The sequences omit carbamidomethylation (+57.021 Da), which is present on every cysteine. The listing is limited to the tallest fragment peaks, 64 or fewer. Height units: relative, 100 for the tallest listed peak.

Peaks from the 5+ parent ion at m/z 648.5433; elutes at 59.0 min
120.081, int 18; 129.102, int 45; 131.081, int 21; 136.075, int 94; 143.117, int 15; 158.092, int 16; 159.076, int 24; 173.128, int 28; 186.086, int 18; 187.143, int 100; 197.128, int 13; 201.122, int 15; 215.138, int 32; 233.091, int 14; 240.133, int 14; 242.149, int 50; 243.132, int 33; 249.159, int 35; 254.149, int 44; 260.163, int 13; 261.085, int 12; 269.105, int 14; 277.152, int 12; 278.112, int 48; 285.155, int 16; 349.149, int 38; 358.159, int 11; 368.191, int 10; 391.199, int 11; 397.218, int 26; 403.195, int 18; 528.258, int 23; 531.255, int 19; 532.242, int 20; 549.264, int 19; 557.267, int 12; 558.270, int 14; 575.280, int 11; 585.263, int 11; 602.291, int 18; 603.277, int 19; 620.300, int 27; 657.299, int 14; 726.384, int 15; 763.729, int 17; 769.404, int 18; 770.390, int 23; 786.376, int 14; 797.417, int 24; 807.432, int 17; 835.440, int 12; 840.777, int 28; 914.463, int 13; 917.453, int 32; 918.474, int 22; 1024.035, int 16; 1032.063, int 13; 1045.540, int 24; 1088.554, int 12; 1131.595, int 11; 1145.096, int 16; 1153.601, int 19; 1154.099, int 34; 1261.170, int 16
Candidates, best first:
1. ASLYNAVTIEDVQKLAAFMKKFLEMHQL | high
Modified residues: none; Elemental formula: C148H236N36O41S2; Calculated mass: 3237.6930 Da; Share of listed intensity explained: 77%; Bonds covered: 14 of 27; Neutral mass: 3237.680 Da; Residues the ladder does not order: A1-S2, L3-N5, T8-I9, E10-L15, F18-K20, Q27-L28
Fragment matches: immonium F 120.08; a(2) 131.08; immonium Y 136.08; internal NA-28 158.09; b(2) 159.08; internal SL-28 173.13; internal NA 186.09; internal TI-28 187.14; internal TI-18 197.13; internal SL 201.12; internal TI 215.14; y(2)-18 242.15; y(2)-17 243.13; internal LY-28 249.16; b(3)-18 254.15; y(2) 260.16; internal MH 269.11; internal LY 277.15; internal YN 278.11; internal NAV 285.16; internal YNA 349.15; internal IED 358.16; internal LYN 391.20; y(3) 397.22; y(4) 528.26; b(5)-18 531.26; b(5)-17 532.24; b(5) 549.26; b(6)-18 602.29; b(6)-17 603.28; b(6) 620.30; y(5) 657.30; y(11)^2 726.38; y(19)^3 769.40; y(6) 770.39; y(13)^2 797.42; y(21)^3 840.78; y(7) 917.45; y(8) 1045.54; y(19)-17^2 1145.10; y(19)^2 1153.60; y(19)^2 13C 1154.10

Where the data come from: The sample was prepared from Homo sapiens. Fragmentation technique: HCD.